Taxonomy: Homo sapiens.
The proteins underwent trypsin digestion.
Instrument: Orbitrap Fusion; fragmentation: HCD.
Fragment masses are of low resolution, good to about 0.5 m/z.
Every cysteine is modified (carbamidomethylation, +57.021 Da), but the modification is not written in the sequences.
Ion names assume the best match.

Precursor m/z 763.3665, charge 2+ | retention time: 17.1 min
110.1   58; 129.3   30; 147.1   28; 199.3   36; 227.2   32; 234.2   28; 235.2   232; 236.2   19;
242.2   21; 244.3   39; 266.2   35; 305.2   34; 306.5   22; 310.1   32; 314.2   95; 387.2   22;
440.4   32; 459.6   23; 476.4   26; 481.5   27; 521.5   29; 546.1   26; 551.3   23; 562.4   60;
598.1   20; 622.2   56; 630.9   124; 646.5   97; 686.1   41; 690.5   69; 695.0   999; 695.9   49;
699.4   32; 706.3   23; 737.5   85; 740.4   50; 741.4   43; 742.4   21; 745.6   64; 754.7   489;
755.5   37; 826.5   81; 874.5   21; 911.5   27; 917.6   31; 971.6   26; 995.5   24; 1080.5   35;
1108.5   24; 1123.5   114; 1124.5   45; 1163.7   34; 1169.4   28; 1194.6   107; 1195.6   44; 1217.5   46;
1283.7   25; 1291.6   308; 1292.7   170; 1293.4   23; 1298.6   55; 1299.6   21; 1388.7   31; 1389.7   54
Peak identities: 147.1 (y1 +K), 234.2 (y2 +S), 305.2 (y3 +A), 826.5 (y8), 1123.5 (y11 +PAE), 562.4 (y11 2+), 1194.6 (y12 +A), 1291.6 (y13 +P), 646.5 (y13 2+), 1388.7 (y14 +P), 695.0 (y14 2+), 235.2 (b2 +HP), 971.6 (b10), 1108.5 (b11 +D[Cation:Na]), 1292.7 (b13 +LA), 314.2 (b3-H2O), 1080.5 (a11), 754.7 (precursor-H2O 2+), 1124.5 (y11 iso1), 1195.6 (y12 iso1)
Peptide call: HPPAPAEPSSDLASK plus a sodium ion in place of a proton (+21.982 Da), site not determined (0.90)
From protein: Ribosome-binding protein 1 (RRBP1, Q9P2E9)
Residues: 1099-1113
Protein's organism: Homo sapiens
Precursor neutral mass: 1524.718 Da